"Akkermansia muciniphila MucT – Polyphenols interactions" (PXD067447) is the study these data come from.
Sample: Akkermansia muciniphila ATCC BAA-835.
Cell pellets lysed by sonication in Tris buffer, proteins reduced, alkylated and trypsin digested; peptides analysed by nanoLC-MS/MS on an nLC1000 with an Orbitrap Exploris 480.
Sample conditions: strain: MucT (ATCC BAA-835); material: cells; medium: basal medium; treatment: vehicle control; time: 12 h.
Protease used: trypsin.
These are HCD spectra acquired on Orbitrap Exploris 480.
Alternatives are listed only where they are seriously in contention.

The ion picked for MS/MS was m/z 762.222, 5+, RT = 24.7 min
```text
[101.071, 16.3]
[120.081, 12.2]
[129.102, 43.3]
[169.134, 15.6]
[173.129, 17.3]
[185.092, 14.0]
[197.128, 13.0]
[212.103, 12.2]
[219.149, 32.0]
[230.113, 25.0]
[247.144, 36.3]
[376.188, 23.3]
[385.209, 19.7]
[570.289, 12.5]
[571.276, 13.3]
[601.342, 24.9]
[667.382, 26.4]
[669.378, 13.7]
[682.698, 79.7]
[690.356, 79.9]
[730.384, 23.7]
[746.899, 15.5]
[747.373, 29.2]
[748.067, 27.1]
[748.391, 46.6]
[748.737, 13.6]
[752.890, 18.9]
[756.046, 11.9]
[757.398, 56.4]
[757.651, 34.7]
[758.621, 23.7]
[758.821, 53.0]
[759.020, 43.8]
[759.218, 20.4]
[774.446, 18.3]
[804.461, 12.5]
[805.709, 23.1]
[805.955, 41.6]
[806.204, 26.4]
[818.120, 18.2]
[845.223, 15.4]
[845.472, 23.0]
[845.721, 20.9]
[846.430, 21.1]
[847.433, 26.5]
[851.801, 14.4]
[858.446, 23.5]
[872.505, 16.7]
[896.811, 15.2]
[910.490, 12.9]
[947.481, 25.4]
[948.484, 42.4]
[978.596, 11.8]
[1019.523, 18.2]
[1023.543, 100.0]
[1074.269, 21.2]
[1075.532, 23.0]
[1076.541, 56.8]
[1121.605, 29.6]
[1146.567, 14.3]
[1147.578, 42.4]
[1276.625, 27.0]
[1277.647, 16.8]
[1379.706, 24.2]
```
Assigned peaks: 601.342 (y6+), 730.384 (y7+ +E), 858.446 (y8+ +Q), 1379.706 (y13+), 690.356 (y13++), 746.899 (y14++ +I), 910.490 (y17++ +AQK), 1023.543 (y19++ +PE), 682.698 (y19+++), 1121.605 (y21++ +PV), 748.067 (y21+++), 818.120 (y23+++ +PL), 851.801 (y24+++ +T), 230.113 (b2+ +QT), 212.103 (b2-H2O+), 570.289 (b6-H2O+), 571.276 (b6-NH3+), 669.378 (b13-H2O++), 774.446 (b15-H2O++), 872.505 (b17-H2O++), 101.071 (a1+), 758.621 (p-H2O^5), 758.821 (p-NH3^5), 667.382 (PEAQKI internal), 759.020 (p-NH3^5 isotope), 759.218 (p-NH3^5 2nd isotope)
First choice: QTSIGTPVTIQKTPLPVPEAQKIPPAQQQESGGRKP, 0.90
Modifications: none
Theoretical neutral mass: 3806.0690 Da
Matched intensity: 44%
Protein: ErfK/YbiS/YcfS/YnhG family protein (Amuc_0820, B2UQB8)
Protein positions: 208-243
Neutral mass: 3806.074 Da